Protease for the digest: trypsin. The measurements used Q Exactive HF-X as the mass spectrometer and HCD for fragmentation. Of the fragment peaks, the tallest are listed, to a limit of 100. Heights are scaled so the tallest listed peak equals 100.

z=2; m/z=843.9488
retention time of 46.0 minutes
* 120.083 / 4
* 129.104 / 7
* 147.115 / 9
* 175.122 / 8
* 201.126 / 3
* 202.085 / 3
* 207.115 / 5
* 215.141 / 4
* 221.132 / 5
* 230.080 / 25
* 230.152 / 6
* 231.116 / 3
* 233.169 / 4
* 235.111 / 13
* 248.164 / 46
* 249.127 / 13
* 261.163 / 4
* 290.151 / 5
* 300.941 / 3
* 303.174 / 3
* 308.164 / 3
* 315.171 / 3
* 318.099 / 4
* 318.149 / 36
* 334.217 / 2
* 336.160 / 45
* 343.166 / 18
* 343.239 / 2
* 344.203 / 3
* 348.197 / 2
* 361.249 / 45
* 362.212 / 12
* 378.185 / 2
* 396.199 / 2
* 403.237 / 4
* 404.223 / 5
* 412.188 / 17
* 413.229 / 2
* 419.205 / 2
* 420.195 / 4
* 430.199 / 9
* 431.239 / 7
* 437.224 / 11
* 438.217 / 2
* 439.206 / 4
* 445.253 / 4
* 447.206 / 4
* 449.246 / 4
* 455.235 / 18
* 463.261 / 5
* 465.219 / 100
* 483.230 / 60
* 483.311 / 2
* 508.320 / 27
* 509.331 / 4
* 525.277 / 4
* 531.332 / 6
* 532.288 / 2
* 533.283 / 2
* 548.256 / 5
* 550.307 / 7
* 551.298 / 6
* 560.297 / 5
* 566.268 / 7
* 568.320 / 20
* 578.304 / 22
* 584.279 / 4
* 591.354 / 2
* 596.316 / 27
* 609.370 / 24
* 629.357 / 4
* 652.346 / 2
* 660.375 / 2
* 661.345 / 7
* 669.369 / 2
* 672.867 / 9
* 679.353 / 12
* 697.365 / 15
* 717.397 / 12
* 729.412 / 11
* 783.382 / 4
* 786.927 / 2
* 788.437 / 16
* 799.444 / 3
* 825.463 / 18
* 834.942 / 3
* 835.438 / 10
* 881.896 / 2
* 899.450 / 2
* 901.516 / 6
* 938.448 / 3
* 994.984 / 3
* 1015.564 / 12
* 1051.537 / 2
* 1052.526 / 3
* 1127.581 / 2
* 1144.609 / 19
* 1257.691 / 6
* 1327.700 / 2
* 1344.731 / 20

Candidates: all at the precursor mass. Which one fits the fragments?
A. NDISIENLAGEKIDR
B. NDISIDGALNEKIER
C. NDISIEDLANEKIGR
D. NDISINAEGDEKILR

Which one? A, NDISIENLAGEKIDR. Matched b and y ions stand at 19 for A, 13 for B, 11 for C and 10 for D.

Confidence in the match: very high
Annotation:
175.12	y1
202.09	a2
230.08	b2
290.15	y2
315.17	a3
343.17	b3
403.24	y3
412.19	b4-H2O
430.20	b4
525.28	b5-H2O
531.33	y4
629.36	y11 2+
660.38	y5
672.87	y12 2+
717.40	y6
729.41	y13 2+
786.93	y14 2+
788.44	y7
834.94	precursor-H2O 2+
835.44	precursor-NH3 2+
899.45	b8
901.52	y8
1015.56	y9
1127.58	y10-NH3
1144.61	y10
1257.69	y11
1327.70	y12-NH3
1344.73	y12